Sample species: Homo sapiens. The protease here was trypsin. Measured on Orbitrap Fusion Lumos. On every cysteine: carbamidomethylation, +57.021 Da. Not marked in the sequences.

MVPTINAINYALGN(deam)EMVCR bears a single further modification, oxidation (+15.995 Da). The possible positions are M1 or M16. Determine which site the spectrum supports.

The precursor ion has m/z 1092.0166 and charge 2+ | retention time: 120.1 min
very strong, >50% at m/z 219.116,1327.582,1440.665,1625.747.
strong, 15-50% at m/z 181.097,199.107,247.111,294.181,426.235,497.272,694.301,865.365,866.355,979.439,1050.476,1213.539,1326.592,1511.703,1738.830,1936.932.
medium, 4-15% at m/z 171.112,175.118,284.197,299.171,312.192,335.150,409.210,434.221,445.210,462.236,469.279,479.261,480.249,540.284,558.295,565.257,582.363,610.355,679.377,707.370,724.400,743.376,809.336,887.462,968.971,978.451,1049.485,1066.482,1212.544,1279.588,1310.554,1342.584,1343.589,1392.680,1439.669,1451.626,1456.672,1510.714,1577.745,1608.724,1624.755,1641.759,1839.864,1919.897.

M1, not M16, is consistent with y11 at 1327.582, y12 at 1440.665 and y14 at 1625.747. It sits on M1: M(ox)VPTINAINYALGN(deam)EMVCR.

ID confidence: 99%
Peak identities: [(171.112, "internal LG"), (175.118, "y1"), (181.097, "internal PT-H2O"), (199.107, "internal PT"), (219.116, "a2"), (247.111, "b2"), (294.181, "internal PTI-H2O"), (299.171, "internal INA"), (312.192, "internal PTI"), (335.150, "y2"), (426.235, "internal PTIN"), (434.221, "y3"), (445.210, "b4"), (462.236, "internal AINY"), (497.272, "internal PTINA"), (540.284, "b5-H2O"), (558.295, "b5"), (565.257, "y4"), (610.355, "internal PTINAI"), (679.377, "b7-CH4SO"), (694.301, "y5"), (743.376, "b7"), (809.336, "y6"), (866.355, "y7"), (968.971, "y17++"), (979.439, "y8"), (1050.476, "y9"), (1213.539, "y10"), (1310.554, "y11-NH3"), (1327.582, "y11"), (1440.665, "y12"), (1511.703, "y13"), (1608.724, "y14-NH3"), (1625.747, "y14"), (1738.830, "y15"), (1839.864, "y16"), (1919.897, "y17-NH3"), (1936.932, "y17")]